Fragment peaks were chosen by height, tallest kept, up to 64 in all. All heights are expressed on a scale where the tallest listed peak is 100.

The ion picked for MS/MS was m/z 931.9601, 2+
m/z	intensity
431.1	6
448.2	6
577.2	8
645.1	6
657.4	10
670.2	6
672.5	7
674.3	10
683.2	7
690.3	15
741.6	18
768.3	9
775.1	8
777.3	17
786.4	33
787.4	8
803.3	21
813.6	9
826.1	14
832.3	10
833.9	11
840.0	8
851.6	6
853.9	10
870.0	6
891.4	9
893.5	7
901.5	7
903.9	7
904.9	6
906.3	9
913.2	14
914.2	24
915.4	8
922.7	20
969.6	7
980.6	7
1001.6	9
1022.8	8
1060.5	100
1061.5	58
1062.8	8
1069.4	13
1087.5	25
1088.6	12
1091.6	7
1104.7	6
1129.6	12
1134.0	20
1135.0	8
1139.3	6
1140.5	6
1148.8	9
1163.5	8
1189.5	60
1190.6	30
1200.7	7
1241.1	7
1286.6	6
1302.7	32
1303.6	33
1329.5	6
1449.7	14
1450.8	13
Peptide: LDNAFLEPWSLEC[+57.0215]IR (prob. 50%) / LDNAFLEPWSIEC[+57.0215]IR (prob. 50%)
Observed mass: 1861.906 Da
Peak assignments for the leading candidate:
| m/z | ion |
|---|---|
| 1060.5 | y8+ |
| 1189.5 | y9+ |
| 1061.5 | y8+ isotope |
| 786.4 | b7-NH3+ |
| 1303.6 | y10+ isotope |
| 1302.7 | y10+ |
| 1190.6 | y9+ isotope |
| 803.3 | b7+ |
| 777.3 | y6+ |
| 690.3 | y5+ |
| 1449.7 | y11+ |
| 1450.8 | y11+ isotope |
| 1069.4 | b9-NH3+ |
| 657.4 | b6-NH3+ |
| 674.3 | b6+ |
| 577.2 | y4+ |
| 787.4 | b7-NH3+ isotope |
| 431.1 | y3-NH3+ |
| 448.2 | y3+ |
| 1286.6 | b11+ |

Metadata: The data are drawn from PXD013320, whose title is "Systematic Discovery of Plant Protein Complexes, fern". The sample originates from Ceratopteris richardii. Sample details: run type: fraction series; material: frond extract; extract: native extract, size exclusion chromatography. The digesting enzyme was trypsin. Acquired on Orbitrap Fusion. Fragment tolerance: 0.5 m/z.